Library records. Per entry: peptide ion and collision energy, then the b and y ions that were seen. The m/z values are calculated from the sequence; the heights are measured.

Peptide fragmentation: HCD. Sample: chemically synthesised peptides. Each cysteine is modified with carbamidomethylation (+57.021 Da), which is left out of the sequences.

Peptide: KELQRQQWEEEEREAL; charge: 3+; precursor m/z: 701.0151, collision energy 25
132.10=83 y1
258.14=42 b2
371.23=83 b3
392.23=42 b6(2+)
456.26=125 b7(2+)
488.28=62 y4
549.30=146 b8(2+)
613.82=291 b9(2+)
617.33=125 y5
678.34=166 b10(2+)
742.86=104 b11(2+)
746.37=125 y6
801.88=125 y12(2+)
865.91=208 y13(2+)
875.41=229 y7
922.45=874 y14(2+)
985.47=62 b15(2+)
986.97=999 y15(2+)
1004.45=208 y8
1190.53=62 y9

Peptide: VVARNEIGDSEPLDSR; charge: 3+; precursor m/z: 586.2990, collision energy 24
199.14=110 b2
262.15=130 y2
294.16=470 y5(2+)
335.19=50 b6(2+)
377.18=60 y3
391.73=30 b7(2+)
402.20=10 y7(2+)
420.24=20 b8(2+)
477.75=110 b9(2+)
490.26=50 y4
521.27=120 b10(2+)
585.79=180 b11(2+)
587.31=999 y5
669.37=190 b6
716.36=80 y6
779.88=300 y14(2+)
782.45=180 b7
803.39=100 y7
829.41=50 y15(2+)
839.47=60 b8
918.42=30 y8
954.50=110 b9
975.44=160 y9
1041.53=60 b10
1170.57=150 b11

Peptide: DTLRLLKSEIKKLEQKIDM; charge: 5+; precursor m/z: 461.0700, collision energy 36
150.06=999 y1
217.08=630 b2
243.64=108 b4(2+)
265.09=476 y2
300.18=31 b5(2+)
330.17=61 b3
378.17=31 y3
415.91=384 y10(3+)
420.77=61 b7(2+)
464.28=77 b8(2+)
475.96=46 b12(3+)
486.27=246 b4
487.94=200 y12(3+)
502.78=154 y8(2+)
506.26=92 y4
513.66=31 b13(3+)
528.81=246 b9(2+)
530.64=184 y13(3+)
566.82=277 y9(2+)
568.33=92 y14(3+)
599.35=353 b5
606.03=31 y15(3+)
623.37=138 y10(2+)
634.32=77 y5
642.06=108 b16(3+)
649.40=46 b11(2+)
679.75=61 b17(3+)
687.89=61 y11(2+)
712.44=200 b6
713.44=92 b12(2+)
731.40=230 y12(2+)
763.37=46 y6
795.45=31 y13(2+)
840.53=77 b7
876.45=46 y7
898.54=31 b15(2+)
1004.54=31 y8

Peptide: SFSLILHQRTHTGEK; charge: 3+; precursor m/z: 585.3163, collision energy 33
147.11=80 y1
235.11=250 b2
322.14=110 b3
333.18=70 y3
414.72=10 y7(2+)
434.22=110 y4
435.22=40 b4
478.75=40 y8(2+)
547.28=220 y9(2+)
571.28=30 y5
603.82=320 y10(2+)
660.36=360 y11(2+)
660.86=250 b11(2+)
672.33=20 y6
716.90=220 y12(2+)
760.42=999 y13(2+)
828.43=50 y7
833.95=30 y14(2+)
956.49=80 y8
1093.55=80 y9
1206.63=40 y10

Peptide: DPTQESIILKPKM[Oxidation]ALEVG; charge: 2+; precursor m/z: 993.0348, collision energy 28
175.11=24 y2
213.09=119 b2
314.13=190 b3
442.19=333 b4
571.24=595 b5
635.31=24 y6
658.27=404 b6
675.89=48 b12(2+)
707.92=48 y13(2+)
749.40=48 b13(2+)
763.40=48 y7
771.35=547 b7
784.92=119 b14(2+)
836.47=71 y15(2+)
841.46=333 b15(2+)
860.45=809 y8
884.44=809 b8
886.99=119 y16(2+)
905.98=595 b16(2+)
935.52=999 y17(2+)
955.52=761 b17(2+)
988.55=476 y9
997.52=571 b9
1101.63=380 y10
1125.61=95 b10
1214.72=333 y11
1327.80=71 y12
1414.83=143 y13

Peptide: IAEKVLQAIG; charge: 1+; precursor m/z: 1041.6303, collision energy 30
185.13=130 b2
314.17=180 b3
442.27=400 b4
541.33=999 b5
654.42=519 b6
728.47=70 y7
782.48=310 b7
853.51=450 b8
966.60=290 b9